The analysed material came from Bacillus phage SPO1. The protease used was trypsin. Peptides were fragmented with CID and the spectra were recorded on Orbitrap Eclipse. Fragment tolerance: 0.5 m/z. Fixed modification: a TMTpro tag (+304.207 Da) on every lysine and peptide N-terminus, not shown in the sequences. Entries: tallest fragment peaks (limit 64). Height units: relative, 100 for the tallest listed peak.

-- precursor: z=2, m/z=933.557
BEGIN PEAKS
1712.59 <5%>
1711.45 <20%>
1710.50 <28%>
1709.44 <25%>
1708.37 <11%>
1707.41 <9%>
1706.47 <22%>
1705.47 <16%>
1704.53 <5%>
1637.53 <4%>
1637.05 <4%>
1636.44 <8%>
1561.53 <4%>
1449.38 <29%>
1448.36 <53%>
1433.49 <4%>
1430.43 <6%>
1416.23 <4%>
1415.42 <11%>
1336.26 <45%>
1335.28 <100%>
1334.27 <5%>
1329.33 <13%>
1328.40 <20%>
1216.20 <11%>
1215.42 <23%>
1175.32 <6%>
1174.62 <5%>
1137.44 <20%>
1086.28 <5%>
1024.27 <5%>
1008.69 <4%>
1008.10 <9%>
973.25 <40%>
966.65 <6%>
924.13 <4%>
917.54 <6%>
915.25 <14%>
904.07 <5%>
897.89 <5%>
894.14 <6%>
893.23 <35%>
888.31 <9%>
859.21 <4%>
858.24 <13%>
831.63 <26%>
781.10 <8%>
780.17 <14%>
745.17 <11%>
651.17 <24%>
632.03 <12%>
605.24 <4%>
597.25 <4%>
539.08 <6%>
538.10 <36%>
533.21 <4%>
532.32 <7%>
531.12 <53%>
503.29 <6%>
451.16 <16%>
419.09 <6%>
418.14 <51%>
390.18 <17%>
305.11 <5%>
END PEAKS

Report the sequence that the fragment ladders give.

The uncharged mass of the precursor at m/z 933.557 (2+) is 1865.099 Da.

y ions in order from the C-terminus, measured from water plus a proton (19.018):
y1 451.16: +432.14 = K(+304.21)
y2 538.10: +86.94 = S
y3 651.17: +113.07 = L/I
y4 780.17: +129.00 = E
y5 893.23: +113.06 = L/I
y6 1008.10: +114.87 = D
y7 1137.44: +129.34 = E
y9 1335.28: +197.84 = maybe P + T, or V + V; order not shown
y10 1448.36: +113.08 = L/I
Last y -> MH+ (whole peptide): 417.75 = L/I with the terminal +304.21

In the b series, reading runs from the N-terminus and begins at a proton (1.007):
b1 418.14: +417.13 = L/I with the terminal +304.21
b2 531.12: +112.98 = L/I
b(n) 858.24: +327.12 = unidentified residues
b(n) 973.25: +115.01 = D
b(n) 1086.28: +113.03 = L/I
b(n) 1215.42: +129.14 = E
b(n) 1328.40: +112.98 = L/I
b(n) 1415.42: +87.02 = S
The gap from the last b ion to the whole peptide (MH+, less water) is 432.68, which corresponds to K(+304.21)

That gives LL[gap 197.84]EDLELSK; these steps do not settle the rest. Read L as L or I.

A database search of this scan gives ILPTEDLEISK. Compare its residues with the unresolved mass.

PT accounts for the 197.84 gap (calc. 198.100).
Peptide mass: 1865.101 Da (calculated).

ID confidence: 99%
Explained peaks: 1335.28 -> y9; 1448.36 -> y10; 531.12 -> b2; 418.14 -> b1; 1336.26 -> y9 iso1; 973.25 -> b6; 538.10 -> y2; 893.23 -> y5; 1449.38 -> y10 iso1; 651.17 -> y3; 1215.42 -> b8; 1328.40 -> b9; 1137.44 -> y7; 390.18 -> a1; 451.16 -> y1; 780.17 -> y4; 858.24 -> b5; 1329.33 -> b9 iso1; 1415.42 -> b10; 1008.10 -> y6; 781.10 -> y4 iso1; 1430.43 -> y10-H2O; 419.09 -> b1 iso1; 503.29 -> a2; 539.08 -> y2 iso1; 894.14 -> y5 iso1; 1086.28 -> b7; 1416.23 -> b10 iso1; 859.21 -> b5 iso1